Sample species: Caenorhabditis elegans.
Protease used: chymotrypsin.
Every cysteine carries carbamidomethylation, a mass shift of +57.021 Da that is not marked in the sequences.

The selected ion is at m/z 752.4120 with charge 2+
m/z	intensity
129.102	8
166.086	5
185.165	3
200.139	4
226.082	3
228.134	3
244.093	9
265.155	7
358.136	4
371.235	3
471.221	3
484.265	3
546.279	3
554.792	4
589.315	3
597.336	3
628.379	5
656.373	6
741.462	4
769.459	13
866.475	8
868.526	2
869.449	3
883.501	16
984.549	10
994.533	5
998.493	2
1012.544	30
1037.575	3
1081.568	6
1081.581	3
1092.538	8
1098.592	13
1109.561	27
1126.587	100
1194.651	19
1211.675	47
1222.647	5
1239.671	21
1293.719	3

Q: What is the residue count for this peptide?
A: It contains 12 residues.

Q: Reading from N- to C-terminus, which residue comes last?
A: Phenylalanine (F).

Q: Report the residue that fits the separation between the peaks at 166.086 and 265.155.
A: For a gap of 99.069, the match is valine (V), with residue mass 99.068.

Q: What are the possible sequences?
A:
- KERELLNENIVF (prob. 99%)

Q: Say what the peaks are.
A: 1126.587: b9 | 1211.675: a10 | 1012.544: b8 | 1109.561: b9-NH3 | 1239.671: b10 | 883.501: b7 | 769.459: b6 | 1098.592: a9 | 984.549: a8 | 244.093: internal NE | 866.475: b7-NH3 | 265.155: y2 | 656.373: b5 | 1222.647: b10-NH3 | 166.086: y1 | 994.533: b8-H2O | 628.379: a5 | 741.462: a6 | 554.792: b9-H2O^2 | 358.136: internal NEN | 200.139: internal LN-CO | 226.082: internal NE-H2O | 228.134: internal LN | 471.221: internal LNEN